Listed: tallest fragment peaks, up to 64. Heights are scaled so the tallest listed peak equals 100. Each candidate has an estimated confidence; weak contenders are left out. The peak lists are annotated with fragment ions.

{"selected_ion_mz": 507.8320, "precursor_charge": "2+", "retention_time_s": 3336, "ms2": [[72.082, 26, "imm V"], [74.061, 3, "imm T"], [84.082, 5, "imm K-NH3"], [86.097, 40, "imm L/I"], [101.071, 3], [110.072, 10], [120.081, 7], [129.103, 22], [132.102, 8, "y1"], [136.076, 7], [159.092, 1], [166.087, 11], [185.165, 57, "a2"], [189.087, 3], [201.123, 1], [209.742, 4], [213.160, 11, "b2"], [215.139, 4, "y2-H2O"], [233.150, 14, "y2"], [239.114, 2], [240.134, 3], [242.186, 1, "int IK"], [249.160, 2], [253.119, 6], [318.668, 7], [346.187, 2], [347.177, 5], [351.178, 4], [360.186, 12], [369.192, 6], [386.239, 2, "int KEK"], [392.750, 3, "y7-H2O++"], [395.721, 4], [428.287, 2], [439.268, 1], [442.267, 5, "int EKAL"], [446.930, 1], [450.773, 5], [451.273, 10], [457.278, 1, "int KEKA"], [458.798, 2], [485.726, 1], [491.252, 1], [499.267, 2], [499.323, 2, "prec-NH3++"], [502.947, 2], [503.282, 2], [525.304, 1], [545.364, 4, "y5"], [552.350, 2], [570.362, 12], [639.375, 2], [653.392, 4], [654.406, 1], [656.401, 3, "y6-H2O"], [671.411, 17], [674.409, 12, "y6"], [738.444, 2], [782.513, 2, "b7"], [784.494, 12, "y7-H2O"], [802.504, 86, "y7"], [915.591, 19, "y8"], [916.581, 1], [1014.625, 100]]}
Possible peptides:
#1 VIKEKALTL 99%
Mods: none | Formula: C47H87N11O13 | Precursor mass error: +1.0 ppm | Explained intensity: 52% | Bond coverage: 6 of 8 | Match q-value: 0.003 | Stretches of unproven order: K5-L7

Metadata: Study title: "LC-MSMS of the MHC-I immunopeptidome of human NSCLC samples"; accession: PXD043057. The sample derives from Homo sapiens. Sample conditions: material: lung tumor tissue; clinical group: non-small cell lung carcinoma; extract: MHC class I immunoprecipitation (W6/32), eluted peptides. Was there a digestion step? No, the peptides were measured without protease treatment. Which instrument? orbitrap.